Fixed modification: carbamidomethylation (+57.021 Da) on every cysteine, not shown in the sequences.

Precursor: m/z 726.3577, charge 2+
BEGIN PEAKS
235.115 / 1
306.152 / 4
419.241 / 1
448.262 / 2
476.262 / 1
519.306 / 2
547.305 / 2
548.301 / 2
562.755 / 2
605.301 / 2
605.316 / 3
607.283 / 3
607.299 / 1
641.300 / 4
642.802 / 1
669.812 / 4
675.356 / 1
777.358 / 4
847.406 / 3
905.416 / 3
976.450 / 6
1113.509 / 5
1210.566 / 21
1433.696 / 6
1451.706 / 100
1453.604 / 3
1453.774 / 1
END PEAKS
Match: IGAPHAQGDGEMLR - 0.99
Precursor error: +1.5 ppm
Source protein: histidine kinase (CCNA_01352, A0A0H3C728)
Precursor neutral mass: 1450.701 Da
Peptide ends: one end was not made by the enzyme
Fragment ions:
BEGIN PEAKS
235.115 / 1 = none
306.152 / 4 = none
419.241 / 1 = y3
448.262 / 2 = a5
476.262 / 1 = b5
519.306 / 2 = a6
547.305 / 2 = b6
548.301 / 2 = none
562.755 / 2 = none
605.301 / 2 = y5
605.316 / 3 = none
607.283 / 3 = none
607.299 / 1 = none
641.300 / 4 = y12^2
642.802 / 1 = none
669.812 / 4 = y13^2
675.356 / 1 = b7
777.358 / 4 = y7
847.406 / 3 = b9
905.416 / 3 = y8
976.450 / 6 = y9
1113.509 / 5 = y10
1210.566 / 21 = y11
1433.696 / 6 = none
1451.706 / 100 = precursor
1453.604 / 3 = none
1453.774 / 1 = none
END PEAKS

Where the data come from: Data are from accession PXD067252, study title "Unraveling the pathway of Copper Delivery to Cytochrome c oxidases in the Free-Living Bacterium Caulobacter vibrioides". Sample organism: Caulobacter vibrioides NA1000. Sample conditions: strain: NA1000; material: whole cells. Digestion protease: trypsin. The data come from timsTOF Pro.